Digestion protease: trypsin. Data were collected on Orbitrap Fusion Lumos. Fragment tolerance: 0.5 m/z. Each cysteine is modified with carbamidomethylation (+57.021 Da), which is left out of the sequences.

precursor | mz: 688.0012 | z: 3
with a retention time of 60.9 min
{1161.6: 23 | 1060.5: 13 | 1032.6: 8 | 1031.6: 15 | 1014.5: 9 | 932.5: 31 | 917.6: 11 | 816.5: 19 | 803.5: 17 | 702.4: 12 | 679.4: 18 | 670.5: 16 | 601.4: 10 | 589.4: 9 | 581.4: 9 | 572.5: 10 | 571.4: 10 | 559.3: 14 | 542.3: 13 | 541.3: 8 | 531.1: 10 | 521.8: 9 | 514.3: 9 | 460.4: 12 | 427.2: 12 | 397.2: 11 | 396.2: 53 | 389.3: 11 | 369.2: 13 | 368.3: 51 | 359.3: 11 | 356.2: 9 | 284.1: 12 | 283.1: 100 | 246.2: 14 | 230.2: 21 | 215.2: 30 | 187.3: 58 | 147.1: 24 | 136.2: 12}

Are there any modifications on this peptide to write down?
Yes. Modification(s): cyclisation to pyroglutamate on the N-terminus.

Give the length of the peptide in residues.
Residues: 19.

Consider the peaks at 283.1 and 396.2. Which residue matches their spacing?
Peak-to-peak difference 113.1; matches leucine or isoleucine (L/I), residue mass 113.1.

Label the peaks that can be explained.
147.1 y1, 246.2 y2, 359.3 y3, 601.4 y5, 702.4 y6, 816.5 y7, 917.6 y8, 1031.6 y9, 283.1 b3, 396.2 b4, 559.3 b5, 571.4 y10-H2O++, 679.4 y12-H2O++, 541.3 b5-H2O, 542.3 b5-NH3, 368.3 a4, 1014.5 y9-NH3 or b10-NH3, 136.2 imm(Y), 397.2 b4 iso1, 1032.6 y9 iso1

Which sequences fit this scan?
[Gln->pyro-Glu]-QGNLYAGDTQNTNTNQLVK 99%